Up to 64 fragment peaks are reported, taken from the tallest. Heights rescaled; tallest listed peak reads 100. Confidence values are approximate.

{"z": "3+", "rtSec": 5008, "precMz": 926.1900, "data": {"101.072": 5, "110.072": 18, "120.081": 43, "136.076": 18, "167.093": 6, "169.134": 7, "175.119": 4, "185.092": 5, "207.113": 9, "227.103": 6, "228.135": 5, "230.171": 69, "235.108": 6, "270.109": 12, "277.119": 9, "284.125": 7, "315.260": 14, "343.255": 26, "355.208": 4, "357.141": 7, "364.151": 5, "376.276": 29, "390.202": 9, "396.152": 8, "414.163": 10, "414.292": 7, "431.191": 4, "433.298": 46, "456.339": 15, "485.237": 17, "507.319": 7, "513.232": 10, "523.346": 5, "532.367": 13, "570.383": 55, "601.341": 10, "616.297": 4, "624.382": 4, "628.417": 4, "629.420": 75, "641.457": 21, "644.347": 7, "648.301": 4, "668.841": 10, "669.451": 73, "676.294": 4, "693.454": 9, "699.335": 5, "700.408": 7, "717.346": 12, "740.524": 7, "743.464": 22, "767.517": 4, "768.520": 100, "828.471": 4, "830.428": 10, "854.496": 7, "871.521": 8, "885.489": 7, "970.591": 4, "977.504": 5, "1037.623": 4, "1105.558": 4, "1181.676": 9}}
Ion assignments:
376.276,y1 +K[+229.1629]
433.298,y2 +G
532.367,y3 +V
629.420,y4 +P
743.464,y5 +N
871.521,y6 +Q
970.591,y7 +V
343.255,b1 +[+229.1629]-I
456.339,b2 +I
570.383,b3 +N
669.451,b4 +V
768.520,b5 +V
1037.623,b8 +PGD
1181.676,b10 +SG
854.496,y6-NH3
315.260,a1
641.457,a4
740.524,a5
207.113,internal SF-CO
228.135,internal IN
235.108,internal SF
270.109,internal PGD
277.119,internal FE
357.141,internal PGDS
364.151,internal SFE
414.163,internal PGDSG
513.232,internal PGDSGV
101.072,imm. Q
120.081,imm. F
136.076,imm. Y
230.171,cleaved tag
ID: [+229.1629]-IINVVPGDSGVYSFEVQNPVGK[+229.1629] (prob. 90%)
Formula: C121[13C]8H204N28[15N]2O37 | Error: +9.7 ppm | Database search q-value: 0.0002 | Order not fixed by the main ion series: P6-D8, S9-G10, V11-E15

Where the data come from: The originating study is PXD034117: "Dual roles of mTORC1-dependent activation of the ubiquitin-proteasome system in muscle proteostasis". Material from Mus musculus was analysed. Conditions of this sample: material: skeletal muscle. Proteins were digested with trypsin. MS used: Q Exactive HF.